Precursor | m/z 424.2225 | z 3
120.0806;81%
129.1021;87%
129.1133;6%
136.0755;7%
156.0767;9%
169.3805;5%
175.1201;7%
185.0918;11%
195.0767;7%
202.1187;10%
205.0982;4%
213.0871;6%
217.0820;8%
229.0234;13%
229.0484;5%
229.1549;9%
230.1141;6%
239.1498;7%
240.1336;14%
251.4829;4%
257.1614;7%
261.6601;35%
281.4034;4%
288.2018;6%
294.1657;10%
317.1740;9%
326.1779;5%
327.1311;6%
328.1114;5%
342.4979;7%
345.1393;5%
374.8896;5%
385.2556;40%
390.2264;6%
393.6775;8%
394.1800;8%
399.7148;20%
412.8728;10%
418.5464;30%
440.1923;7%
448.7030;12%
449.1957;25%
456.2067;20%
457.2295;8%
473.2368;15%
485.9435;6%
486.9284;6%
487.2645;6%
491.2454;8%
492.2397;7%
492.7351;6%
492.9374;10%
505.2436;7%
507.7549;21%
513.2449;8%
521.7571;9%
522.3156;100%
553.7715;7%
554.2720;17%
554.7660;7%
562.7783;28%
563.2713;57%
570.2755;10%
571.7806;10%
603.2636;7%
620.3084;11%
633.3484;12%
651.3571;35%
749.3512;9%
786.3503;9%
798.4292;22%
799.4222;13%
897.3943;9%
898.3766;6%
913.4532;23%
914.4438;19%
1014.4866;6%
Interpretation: KQTDFEHRIP
Confidence: 99%
PTMs: none
Bond coverage: 8 of 9
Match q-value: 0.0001
Organism: Homo sapiens
Observed mass: 1269.646 Da
Order taken from the database: I9-P10
Fragment annotation: y4 (522.3156) | b2-H2O^2 (120.0806) | y9-NH3^2 (563.2713) | y3 (385.2556) | y5 (651.3571) | y4^2 (261.6601) | precursor-NH3^3 (418.5464) | y9-H2O^2 (562.7783) | y7 (913.4532) | y6 (798.4292) | y8^2 (507.7549) | y6^2 (399.7148) | b4-NH3 (456.2067) | b4 (473.2368) | b2-NH3 (240.1336) | y5-H2O (633.3484) | b5 (620.3084) | y9^2 (571.7806) | int. FEHR (570.2755) | int. QT-CO (202.1187) | int. HR (294.1657) | b8^2 (521.7571) | b6 (749.3512) | y5-H2O^2 (317.1740) | y2 (229.1549) | int. TD (217.0820) | b8-NH3^2 (513.2449) | y7^2 (457.2295) | b2-H2O (239.1498) | b2 (257.1614) | int. QTD-H2O (327.1311) | Imm-R (129.1133) | int. QT (230.1141) | y5^2 (326.1779) | int. QTD (345.1393)

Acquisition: The sample comes from Homo sapiens. The sample: material: frontal cortex; clinical group: Alzheimer's disease. Digested with Lys-N. The mass spectrometer used was Orbitrap Eclipse, with HCD as the fragmentation method.